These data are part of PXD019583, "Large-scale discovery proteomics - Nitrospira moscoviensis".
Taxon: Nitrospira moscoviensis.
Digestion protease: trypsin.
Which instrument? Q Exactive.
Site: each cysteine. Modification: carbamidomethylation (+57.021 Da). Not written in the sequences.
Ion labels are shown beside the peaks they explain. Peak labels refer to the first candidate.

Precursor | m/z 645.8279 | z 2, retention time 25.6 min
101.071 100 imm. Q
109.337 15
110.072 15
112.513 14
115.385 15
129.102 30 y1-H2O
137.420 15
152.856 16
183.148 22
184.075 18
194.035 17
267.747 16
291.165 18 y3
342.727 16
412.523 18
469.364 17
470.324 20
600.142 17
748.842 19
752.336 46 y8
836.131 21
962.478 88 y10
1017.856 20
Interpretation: LSQPLSASTDSGK 90%
Mods: none
Molecular formula: C53H91N15O22
Calculated mass: 1289.6463 Da
Precursor mass error: -3.9 ppm
Explained intensity: 47%
Backbone bonds with an ion: 3 of 12
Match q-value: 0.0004
Protein: Vitamin B12-dependent ribonucleotide reductase (nrdJ, A0A0K2GCN6)
Location: 904-916